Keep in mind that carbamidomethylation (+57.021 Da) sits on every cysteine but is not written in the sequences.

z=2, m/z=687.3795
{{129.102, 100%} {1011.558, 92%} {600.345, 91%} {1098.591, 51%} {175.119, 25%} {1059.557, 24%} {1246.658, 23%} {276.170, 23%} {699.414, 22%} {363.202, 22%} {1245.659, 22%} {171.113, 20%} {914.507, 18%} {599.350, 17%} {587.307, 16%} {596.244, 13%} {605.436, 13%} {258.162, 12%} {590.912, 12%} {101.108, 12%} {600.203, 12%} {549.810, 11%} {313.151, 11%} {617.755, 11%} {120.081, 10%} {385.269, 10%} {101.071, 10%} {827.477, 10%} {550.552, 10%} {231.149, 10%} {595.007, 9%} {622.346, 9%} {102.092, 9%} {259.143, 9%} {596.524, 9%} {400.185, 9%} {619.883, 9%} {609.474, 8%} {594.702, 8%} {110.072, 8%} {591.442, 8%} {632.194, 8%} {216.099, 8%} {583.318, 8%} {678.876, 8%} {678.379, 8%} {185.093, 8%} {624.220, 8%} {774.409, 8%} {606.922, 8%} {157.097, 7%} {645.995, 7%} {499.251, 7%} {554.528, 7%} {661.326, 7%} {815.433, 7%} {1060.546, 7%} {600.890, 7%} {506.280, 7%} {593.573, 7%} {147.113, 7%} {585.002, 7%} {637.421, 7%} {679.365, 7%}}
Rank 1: KFSPSQVPVQTR (prob. 99%)
Modifications: none
Mass error: -1.3 ppm
Intensity explained: 53%
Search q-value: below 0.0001
Protein match: Calmodulin-regulated spectrin-associated protein 3 (CAMSAP3, Q9P1Y5)
Location: 812-823
Species: Homo sapiens
Observed mass: 1372.744 Da
Stretches of unproven order: P8-Q10
Fragment assignments:
175.12  y1
600.35  y5
699.41  y6
827.48  y7
914.51  y8
1011.56  y9
506.28  y9^2+
1245.66  y11
276.17  b2
363.20  b3
774.41  b7
1098.59  b10
583.32  y5-NH3
258.16  b2-H2O
259.14  b2-NH3
101.11  a1
678.38  p-H2O^2+
678.88  p-NH3^2+
157.10  int SP-CO
185.09  int SP
216.10  int SQ
313.15  int PSQ
400.19  int SPSQ
101.07  Imm-Q
120.08  Imm-F
1246.66  y11 isotope

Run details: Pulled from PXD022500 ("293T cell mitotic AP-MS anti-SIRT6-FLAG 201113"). The biological material was derived from Homo sapiens. Conditions of this sample: strain: HEK293T; material: cells; treatment: paclitaxel (mitotic arrest); time: mitosis; medium: DMEM with 10% fetal bovine serum; extract: anti-FLAG immunoprecipitation, in-gel digest. Proteolysis was carried out with trypsin. MS/MS on Q Exactive HF, fragmentation by HCD.